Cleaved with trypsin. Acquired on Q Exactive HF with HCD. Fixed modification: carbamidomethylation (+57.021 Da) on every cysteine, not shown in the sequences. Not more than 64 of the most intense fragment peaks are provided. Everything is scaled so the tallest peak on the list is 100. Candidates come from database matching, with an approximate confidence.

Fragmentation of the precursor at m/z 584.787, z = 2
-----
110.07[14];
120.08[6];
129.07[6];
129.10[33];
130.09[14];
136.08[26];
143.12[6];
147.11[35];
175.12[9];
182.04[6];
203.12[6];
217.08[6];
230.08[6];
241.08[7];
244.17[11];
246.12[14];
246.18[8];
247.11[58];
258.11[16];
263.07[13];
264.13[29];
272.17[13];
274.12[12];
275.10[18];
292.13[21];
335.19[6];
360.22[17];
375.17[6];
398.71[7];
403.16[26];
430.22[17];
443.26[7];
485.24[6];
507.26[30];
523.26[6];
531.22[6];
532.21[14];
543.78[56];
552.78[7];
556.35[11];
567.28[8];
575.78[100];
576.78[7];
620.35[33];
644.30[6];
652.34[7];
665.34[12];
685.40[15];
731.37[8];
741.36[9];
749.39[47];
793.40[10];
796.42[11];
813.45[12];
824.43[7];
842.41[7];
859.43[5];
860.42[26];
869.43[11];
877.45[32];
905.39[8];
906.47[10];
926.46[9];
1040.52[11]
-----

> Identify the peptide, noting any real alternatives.
* QYQELM[Oxidation]NVK, 0.99

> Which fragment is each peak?
y1 147.11
y2 246.18
y3 360.22
y4 507.26
y5 620.35
y6 749.39
y7 877.45
b2 292.13
y1-H2O 129.10
y1-NH3 130.09
y4-CH4SO 443.26
y5-CH4SO 556.35
y6-H2O 731.37
y7-CH4SO 813.45
y7-H2O 859.43
y7-NH3 860.42
y7-H2O++ 430.22
b2-H2O 274.12
b2-NH3 275.10
b3-NH3 403.16
b4-H2O 531.22
b4-NH3 532.21
b5-H2O 644.30
b7-H2O 905.39
a2 264.13
parent-CH4SO++ 552.78
parent-H2O++ 575.78
QE internal 258.11
LM[Oxidation]N internal 375.17
imm. Y 136.08

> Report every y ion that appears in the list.
y1, y2, y3, y4, y5, y6 and y7.

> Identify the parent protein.
Putative intermediate filament protein ON3-like (SMAX5B_014073, A0A2U9BGS9), residues 412 to 420 (not unique: other genes encoding it, 1).

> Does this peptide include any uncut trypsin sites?
There are none.

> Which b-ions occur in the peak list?
b2.